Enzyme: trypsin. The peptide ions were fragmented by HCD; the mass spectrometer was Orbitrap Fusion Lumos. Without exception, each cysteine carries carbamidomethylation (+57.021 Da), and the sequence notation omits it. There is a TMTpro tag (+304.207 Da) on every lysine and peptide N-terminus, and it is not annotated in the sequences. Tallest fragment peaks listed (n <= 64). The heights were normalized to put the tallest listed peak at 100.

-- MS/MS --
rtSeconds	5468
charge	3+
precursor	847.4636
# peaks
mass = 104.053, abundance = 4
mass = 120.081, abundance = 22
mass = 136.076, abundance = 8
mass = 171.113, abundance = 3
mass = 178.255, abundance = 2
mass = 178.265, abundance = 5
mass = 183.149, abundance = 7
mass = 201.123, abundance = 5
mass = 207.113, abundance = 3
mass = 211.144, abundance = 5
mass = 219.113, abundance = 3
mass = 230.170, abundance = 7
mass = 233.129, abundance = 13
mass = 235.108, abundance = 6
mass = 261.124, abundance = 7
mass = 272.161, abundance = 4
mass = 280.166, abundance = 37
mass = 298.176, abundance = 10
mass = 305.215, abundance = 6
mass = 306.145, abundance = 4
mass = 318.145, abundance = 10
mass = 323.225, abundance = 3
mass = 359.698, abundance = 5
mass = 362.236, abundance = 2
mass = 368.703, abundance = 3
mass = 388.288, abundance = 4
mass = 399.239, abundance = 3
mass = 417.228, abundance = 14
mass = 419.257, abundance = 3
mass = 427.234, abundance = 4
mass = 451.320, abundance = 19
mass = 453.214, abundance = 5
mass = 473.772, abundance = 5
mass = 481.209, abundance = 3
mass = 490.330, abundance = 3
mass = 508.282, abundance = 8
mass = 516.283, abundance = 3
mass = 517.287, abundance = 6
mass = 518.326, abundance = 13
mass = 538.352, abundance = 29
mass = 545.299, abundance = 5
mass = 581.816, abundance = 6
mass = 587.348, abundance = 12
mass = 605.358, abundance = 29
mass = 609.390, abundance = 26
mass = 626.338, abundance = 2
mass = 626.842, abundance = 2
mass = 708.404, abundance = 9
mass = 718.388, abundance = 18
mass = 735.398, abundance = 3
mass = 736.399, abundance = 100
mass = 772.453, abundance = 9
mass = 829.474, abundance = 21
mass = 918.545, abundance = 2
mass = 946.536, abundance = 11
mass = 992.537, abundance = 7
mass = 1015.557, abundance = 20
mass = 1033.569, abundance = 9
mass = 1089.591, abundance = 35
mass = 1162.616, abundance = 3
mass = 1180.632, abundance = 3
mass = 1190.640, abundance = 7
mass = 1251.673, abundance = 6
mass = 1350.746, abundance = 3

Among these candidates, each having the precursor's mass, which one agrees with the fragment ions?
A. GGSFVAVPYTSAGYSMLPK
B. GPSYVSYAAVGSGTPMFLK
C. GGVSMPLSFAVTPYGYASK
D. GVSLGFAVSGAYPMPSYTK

C; GGVSMPLSFAVTPYGYASK. b and y ions matched: 3 for A, 2 for B, 19 for C and 2 for D.

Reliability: very strong
Fragment annotation:
Imm-M	104.053
Imm-F	120.081
Imm-Y	136.076
internal AV	171.113
internal PL-CO	183.149
internal LS	201.123
internal SF-CO	207.113
internal PL	211.144
internal FA	219.113
internal PY-CO	233.129
internal SF	235.108
internal PY	261.124
internal AVT	272.161
internal PLS-H2O	280.166
internal PLS	298.176
whole tag	305.215
internal SFA	306.145
internal PYG	318.145
b1	362.236
b2	419.257
y1	451.320
internal PYGY	481.209
a3	490.330
internal PLSFA	516.283
b3	518.326
y2	538.352
y7++	545.299
b4-H2O	587.348
b4	605.358
y3	609.390
a5	708.404
b5-H2O	718.388
b5	736.399
y4	772.453
y5	829.474
a7	918.545
b7	946.536
y6	992.537
b8-H2O	1015.557
b8	1033.569
y7	1089.591
b9-H2O	1162.616
b9	1180.632
y8	1190.640
b10	1251.673
b11	1350.746